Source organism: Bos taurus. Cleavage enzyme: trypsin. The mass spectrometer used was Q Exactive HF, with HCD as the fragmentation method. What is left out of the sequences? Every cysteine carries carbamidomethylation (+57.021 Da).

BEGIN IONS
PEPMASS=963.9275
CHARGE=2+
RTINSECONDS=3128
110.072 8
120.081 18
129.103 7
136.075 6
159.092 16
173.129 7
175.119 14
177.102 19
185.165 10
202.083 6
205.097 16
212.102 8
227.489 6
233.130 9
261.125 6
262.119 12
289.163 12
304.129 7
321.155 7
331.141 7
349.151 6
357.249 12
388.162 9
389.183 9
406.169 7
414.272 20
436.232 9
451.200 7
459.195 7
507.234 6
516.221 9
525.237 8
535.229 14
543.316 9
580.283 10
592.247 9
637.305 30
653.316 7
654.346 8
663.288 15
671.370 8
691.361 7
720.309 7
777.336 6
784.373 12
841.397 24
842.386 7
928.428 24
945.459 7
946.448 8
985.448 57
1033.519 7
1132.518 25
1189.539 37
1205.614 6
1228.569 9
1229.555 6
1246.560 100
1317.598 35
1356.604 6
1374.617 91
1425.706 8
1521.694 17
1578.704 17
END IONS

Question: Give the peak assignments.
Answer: 175.12 = y1+ +R | 289.16 = y3+ +GG | 436.23 = y4+ +F | 580.28 = y6+ +GS | 637.31 = y7+ +G | 784.37 = y8+ +F | 841.40 = y9+ +G | 928.43 = y10+ +S | 985.45 = y11+ +G | 1132.52 = y12+ +F | 1189.54 = y13+ +G | 1246.56 = y14+ +G | 1317.60 = y15+ +A | 1374.62 = y16+ +G | 1521.69 = y17+ +F | 1578.70 = y18+ +G | 205.10 = b2+ +GF | 262.12 = b3+ +G | 349.15 = b4+ +S | 406.17 = b5+ +G | 1356.60 = y16-H2O+ | 331.14 = b4-H2O+ | 388.16 = b5-H2O+ | 535.23 = b6-H2O+ | 592.25 = b7-H2O+ | 663.29 = b8-H2O+ | 720.31 = b9-H2O+ | 777.34 = b10-H2O+ | 177.10 = a2+ | 321.16 = a4+ | 202.08 = GSG internal | 120.08 = imm F

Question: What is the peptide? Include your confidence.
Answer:
* GFGSGFGAGGFGSGFGGSFGGR (prob. 99%)

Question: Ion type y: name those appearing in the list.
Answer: y1, y3, y4, y6, y7, y8, y9, y10, y11, y12, y13, y14, y15, y16, y17 and y18.